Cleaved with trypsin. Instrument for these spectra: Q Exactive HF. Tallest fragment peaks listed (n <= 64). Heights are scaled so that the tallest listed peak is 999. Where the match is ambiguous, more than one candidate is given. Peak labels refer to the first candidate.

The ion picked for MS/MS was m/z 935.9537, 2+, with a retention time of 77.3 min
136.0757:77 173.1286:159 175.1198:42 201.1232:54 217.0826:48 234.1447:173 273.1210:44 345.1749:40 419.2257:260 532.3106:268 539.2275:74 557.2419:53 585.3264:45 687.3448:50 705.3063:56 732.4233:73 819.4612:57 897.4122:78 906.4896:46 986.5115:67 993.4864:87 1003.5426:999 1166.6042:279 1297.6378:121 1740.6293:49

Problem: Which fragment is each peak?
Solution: 234.14 -> y2, 419.23 -> y4, 532.31 -> y5, 732.42 -> y7, 819.46 -> y8, 906.49 -> y9, 1003.54 -> y10, 1166.60 -> y11, 1297.64 -> y12, 705.31 -> b7, 345.17 -> y3-NH3, 986.51 -> y10-NH3, 557.24 -> b6-NH3, 173.13 -> int SL-CO, 201.12 -> int SL, 273.12 -> int GTN, 585.33 -> int PSSSLL, 136.08 -> immonium Y

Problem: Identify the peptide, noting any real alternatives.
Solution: LGMGTNMYPSSSLLGQSK
Confidence: very strong, 99%
Other possibilities: nothing close

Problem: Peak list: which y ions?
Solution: y2, y4, y5, y7, y8, y9, y10, y11 and y12.

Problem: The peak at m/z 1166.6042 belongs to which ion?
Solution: mz=1166.6042; ion=y11; description=the last 11 residues (YPSSSLLGQSK), charge 1+

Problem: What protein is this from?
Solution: Plasma membrane ATPase (KK1_003481, A0A151SR02), residues 418 to 435.